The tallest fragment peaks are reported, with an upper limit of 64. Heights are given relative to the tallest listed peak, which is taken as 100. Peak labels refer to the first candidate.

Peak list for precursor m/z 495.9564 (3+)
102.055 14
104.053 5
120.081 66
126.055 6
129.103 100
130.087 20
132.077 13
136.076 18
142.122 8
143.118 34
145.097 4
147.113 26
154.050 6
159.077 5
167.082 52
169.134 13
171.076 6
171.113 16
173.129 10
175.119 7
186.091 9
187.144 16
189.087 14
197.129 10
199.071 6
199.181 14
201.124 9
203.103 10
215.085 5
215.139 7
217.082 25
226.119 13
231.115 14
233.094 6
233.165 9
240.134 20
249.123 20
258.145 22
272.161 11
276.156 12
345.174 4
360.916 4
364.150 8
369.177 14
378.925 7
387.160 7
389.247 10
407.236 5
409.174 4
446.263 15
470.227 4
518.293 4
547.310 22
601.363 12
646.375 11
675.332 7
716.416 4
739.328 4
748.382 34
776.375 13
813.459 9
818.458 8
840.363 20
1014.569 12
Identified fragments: 147.113 -> y1 +K; 276.156 -> y2 +E; 389.247 -> y3 +L; 446.263 -> y4 +G; 547.310 -> y5 +T; 646.375 -> y6 +V; 818.458 -> y8 +TA; 1014.569 -> y10 +PV; 215.139 -> b2 +LT; 129.103 -> y1-H2O; 130.087 -> y1-NH3; 258.145 -> y2-H2O; 197.129 -> b2-H2O; 187.144 -> a2; 272.161 -> int. VTA; 102.055 -> imm. E
Likeliest peptide: LTEKPVTAVTGLEK 0.99
Modifications: none | Formula: C66H116N16O22 | Theoretical neutral mass: 1484.8450 Da | Precursor error: +1.6 ppm | Matched intensity: 34% | Backbone bonds with an ion: 9 of 13 | Observed mass: 1484.847 Da

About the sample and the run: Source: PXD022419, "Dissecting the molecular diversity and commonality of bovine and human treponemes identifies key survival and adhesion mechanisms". The sample: material: cell pellet. The proteins were cleaved with trypsin. Recorded on Q Exactive.